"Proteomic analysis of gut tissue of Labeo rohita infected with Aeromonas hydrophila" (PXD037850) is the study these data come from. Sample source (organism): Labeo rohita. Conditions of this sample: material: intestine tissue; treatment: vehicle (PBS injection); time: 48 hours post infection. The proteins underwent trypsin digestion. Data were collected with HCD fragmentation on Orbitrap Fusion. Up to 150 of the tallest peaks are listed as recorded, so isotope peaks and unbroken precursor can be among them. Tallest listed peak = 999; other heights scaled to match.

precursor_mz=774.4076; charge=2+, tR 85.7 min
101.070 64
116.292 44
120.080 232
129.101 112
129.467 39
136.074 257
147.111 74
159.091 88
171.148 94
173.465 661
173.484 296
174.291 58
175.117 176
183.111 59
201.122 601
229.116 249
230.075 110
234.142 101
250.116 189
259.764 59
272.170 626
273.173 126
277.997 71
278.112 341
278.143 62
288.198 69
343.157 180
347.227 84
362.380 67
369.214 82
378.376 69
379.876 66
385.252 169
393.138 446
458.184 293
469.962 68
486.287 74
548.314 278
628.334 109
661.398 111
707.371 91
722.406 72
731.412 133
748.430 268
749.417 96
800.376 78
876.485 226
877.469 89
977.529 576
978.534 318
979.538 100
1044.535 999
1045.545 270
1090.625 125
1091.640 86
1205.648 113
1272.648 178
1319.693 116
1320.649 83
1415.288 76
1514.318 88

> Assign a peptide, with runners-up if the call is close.
DINDLTQSIYIPR
Conf.: secure

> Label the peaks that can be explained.
imm. Q 101.070 | imm. Y 136.074 | y1+ 175.117 | a2+ 201.122 | b2+ 229.116 | int ND 230.075 | y2+ 272.170 | y2+ isotope 273.173 | b3+ 343.157 | y3+ 385.252 | b4+ 458.184 | y4+ 548.314 | y5+ 661.398 | y6-NH3+ 731.412 | y6+ 748.430 | b7+ 800.376 | y7+ 876.485 | y8+ 977.529 | y8+ isotope 978.534 | y8+ 2nd isotope 979.538 | y9+ 1090.625 | y10+ 1205.648 | y11+ 1319.693

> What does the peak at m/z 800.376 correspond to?
For m/z 800.376, the assignment is b7+: the first 7 residues (DINDLTQ), charge 1+.

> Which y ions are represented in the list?
y1, y2, y3, y4, y5, y6, y7, y8, y9, y10 and y11.